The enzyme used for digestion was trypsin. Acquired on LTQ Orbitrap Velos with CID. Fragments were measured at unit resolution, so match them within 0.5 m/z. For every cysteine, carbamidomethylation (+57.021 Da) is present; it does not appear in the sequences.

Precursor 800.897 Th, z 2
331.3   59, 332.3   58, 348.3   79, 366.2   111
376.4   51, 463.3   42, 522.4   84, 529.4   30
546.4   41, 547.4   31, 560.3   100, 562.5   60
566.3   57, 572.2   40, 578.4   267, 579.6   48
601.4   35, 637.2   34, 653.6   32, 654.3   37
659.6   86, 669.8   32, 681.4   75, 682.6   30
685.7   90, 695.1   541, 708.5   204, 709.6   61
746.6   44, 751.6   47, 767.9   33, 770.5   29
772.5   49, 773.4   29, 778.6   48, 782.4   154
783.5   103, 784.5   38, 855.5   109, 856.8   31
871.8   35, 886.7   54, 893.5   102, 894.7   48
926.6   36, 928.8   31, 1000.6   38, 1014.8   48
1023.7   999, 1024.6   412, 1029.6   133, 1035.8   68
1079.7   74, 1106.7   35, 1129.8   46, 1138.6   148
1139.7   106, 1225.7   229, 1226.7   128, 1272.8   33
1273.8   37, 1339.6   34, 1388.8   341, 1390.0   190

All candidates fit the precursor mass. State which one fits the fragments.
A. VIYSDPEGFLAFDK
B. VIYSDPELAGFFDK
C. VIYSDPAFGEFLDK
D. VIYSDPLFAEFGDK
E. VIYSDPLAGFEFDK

Option C, VIYSDPAFGEFLDK.

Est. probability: 99%
Fragment matches: 348.3: a3, 376.4: b3, 463.3: b4, 522.4: y4, 560.3: b5-H2O, 578.4: b5, 695.1: y12²⁺, 708.5: y6, 709.6: y6+i, 746.6: b7, 751.6: y13²⁺, 855.5: y7, 893.5: b8, 926.6: y8, 1023.7: y9, 1024.6: y9+i, 1079.7: b10, 1138.6: y10, 1139.7: y10+i, 1225.7: y11, 1226.7: b11, 1339.6: b12, 1388.8: y12, 1390.0: y12+i